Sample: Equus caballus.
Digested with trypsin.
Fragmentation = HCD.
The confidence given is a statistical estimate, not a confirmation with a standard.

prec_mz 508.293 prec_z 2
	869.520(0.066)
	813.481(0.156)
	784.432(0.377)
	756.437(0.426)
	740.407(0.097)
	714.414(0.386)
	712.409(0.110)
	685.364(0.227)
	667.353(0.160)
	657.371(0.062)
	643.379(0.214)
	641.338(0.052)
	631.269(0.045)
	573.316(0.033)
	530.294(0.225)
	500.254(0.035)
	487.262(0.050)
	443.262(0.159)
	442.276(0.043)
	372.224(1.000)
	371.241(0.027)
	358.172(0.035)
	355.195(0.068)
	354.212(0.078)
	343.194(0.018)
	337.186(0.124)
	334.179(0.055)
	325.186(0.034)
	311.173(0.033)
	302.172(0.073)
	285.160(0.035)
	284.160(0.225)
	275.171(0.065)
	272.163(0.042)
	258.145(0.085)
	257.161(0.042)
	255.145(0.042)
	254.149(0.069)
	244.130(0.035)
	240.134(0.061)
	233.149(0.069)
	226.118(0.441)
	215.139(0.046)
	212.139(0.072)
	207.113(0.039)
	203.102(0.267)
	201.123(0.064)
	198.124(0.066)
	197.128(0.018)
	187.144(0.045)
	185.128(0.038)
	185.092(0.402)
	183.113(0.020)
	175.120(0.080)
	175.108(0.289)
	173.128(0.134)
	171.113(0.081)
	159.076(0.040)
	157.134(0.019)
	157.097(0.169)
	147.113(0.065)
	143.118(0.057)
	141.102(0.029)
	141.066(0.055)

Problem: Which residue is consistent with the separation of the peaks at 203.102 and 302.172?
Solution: Peak-to-peak difference 99.070; matches valine (V), residue mass 99.068.

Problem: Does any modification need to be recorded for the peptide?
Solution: No, nothing to report.

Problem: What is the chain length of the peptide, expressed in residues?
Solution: 10 residues.

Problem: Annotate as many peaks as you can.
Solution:
int(SA-H2O): 141.066
int(VA-CO): 143.118
y1: 147.113
int(AL-CO): 157.134
int(SA): 159.076
int(VA): 171.113
int(TV-CO): 173.128
a2: 175.108
int(TV-H2O): 183.113
b2-H2O: 185.092
int(AL): 185.128
int(PQ-CO): 198.124
int(TV): 201.123
b2: 203.102
int(PQ): 226.118
int(TVA-H2O): 254.149
y2-H2O: 257.161
y2-NH3: 258.145
int(TVA): 272.163
y2: 275.171
b3-H2O: 284.160
b3: 302.172
y3-H2O: 354.212
b4-H2O: 355.195
y3: 372.224
y4: 443.262
y5: 530.294
y6: 643.379
y7: 714.414
y8: 813.481

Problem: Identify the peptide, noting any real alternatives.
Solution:
  TTVALSAPQK, probability 0.99

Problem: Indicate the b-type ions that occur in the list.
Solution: b2 and b3.

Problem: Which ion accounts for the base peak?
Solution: The ion observed at m/z 372.224 is y3. It represents the last 3 residues (PQK), charge 1+.